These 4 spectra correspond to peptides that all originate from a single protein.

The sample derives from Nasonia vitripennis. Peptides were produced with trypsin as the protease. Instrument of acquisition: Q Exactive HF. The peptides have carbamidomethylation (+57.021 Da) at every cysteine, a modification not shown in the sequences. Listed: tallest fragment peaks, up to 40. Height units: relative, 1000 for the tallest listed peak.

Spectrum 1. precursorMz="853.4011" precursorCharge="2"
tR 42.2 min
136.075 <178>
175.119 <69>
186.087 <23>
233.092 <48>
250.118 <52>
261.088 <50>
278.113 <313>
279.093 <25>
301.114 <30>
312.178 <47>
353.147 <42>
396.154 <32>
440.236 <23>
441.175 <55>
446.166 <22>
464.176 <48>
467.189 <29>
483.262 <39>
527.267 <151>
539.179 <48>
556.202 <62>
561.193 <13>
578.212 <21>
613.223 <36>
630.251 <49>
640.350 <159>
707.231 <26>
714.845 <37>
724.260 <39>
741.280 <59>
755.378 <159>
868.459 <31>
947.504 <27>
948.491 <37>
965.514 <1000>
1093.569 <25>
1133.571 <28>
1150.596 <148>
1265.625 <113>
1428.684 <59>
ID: YNYDGQPIDISQHR
Reliability: 99%
Labelled peaks:
965.514 y8
278.113 b2
136.075 imm. Y
640.350 y5
755.378 y6
527.267 y4
1150.596 y10
1265.625 y11
175.119 y1
556.202 b4
741.280 b6
1428.684 y12
441.175 b3
250.118 a2
261.088 b2-NH3
539.179 b4-NH3
464.176 int YDGQ
312.178 y2
724.260 b6-NH3
483.262 y8²⁺
714.845 y12²⁺
948.491 y8-NH3
613.223 b5
868.459 y7
301.114 int DGQ
1133.571 y10-NH3
947.504 y8-H2O
1093.569 y9
440.236 y3
186.087 int GQ

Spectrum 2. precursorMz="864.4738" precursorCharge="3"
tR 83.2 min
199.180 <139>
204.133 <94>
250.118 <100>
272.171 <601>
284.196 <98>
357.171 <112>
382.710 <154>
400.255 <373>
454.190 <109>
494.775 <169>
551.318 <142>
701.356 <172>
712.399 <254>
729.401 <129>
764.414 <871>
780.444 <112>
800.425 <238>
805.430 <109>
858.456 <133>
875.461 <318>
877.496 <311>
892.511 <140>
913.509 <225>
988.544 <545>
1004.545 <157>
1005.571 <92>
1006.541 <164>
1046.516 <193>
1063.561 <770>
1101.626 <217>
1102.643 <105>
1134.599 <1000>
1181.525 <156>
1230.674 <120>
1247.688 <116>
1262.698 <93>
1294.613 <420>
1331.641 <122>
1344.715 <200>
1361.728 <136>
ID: KQQDVIYLLENIAGELPNQHLR
Reliability: 99%
Labelled peaks:
1134.599 y10
764.414 y6
1063.561 y9
988.544 b8
875.461 b7
877.496 y7
712.399 b6
1101.626 b9
1344.715 b11
494.775 b8²⁺
1006.541 y8
382.710 y6²⁺
551.318 b9²⁺
1361.728 y12
858.456 p-H2O³⁺
729.401 b12²⁺
1230.674 b10
1247.688 y11

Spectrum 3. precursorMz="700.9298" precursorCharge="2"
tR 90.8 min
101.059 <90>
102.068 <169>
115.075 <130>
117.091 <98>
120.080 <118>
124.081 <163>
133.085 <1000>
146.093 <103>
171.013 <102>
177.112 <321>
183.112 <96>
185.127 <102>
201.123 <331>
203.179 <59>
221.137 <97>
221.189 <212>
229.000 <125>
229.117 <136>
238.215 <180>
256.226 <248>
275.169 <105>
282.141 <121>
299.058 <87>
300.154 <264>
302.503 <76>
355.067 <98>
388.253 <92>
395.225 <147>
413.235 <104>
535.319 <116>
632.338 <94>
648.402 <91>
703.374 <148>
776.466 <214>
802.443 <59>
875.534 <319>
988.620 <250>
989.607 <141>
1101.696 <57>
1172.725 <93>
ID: EVALLVQIFLGAK
Reliability: 99%
Labelled peaks:
201.123 a2
875.534 y8
300.154 b3
988.620 y9
776.466 y7
395.225 b4-H2O
229.117 b2
282.141 b3-H2O
120.080 imm. F
535.319 y5
275.169 y3
413.235 b4
1172.725 y11
388.253 y4
648.402 y6
1101.696 y10

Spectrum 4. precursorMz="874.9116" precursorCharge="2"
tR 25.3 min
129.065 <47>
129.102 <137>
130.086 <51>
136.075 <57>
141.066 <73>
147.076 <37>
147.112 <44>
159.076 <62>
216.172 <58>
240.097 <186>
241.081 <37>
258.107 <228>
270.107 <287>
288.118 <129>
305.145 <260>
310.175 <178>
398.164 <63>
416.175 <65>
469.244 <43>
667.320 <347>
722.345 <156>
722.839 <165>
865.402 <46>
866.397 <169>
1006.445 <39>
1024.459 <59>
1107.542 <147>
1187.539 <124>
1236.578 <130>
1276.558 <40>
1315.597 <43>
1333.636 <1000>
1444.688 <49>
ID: GTEQPEGGKYQTYYK
Reliability: 99%
Labelled peaks:
1333.636 y11
667.320 y11²⁺
270.107 b3-H2O
258.107 int EQ
240.097 int EQ-H2O
310.175 y2
866.397 p-NH3²⁺
722.839 y12-NH3²⁺
722.345 y12-H2O²⁺
1107.542 y9
129.102 y1-H2O
1236.578 y10
288.118 b3
141.066 b2-H2O
416.175 b4
398.164 b4-H2O
159.076 b2
136.075 imm. Y
130.086 y1-NH3
865.402 y6
147.112 y1

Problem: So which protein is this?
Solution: Uncharacterized protein (A0A7M7G0T6).

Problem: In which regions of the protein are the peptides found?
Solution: KQQDVIYLLENIAGELPNQHLR (38-59), EVALLVQIFLGAK (109-121), YNYDGQPIDISQHR (537-550), GTEQPEGGKYQTYYK (778-792).

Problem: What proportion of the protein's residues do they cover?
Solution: 7% (64 of 877 residues).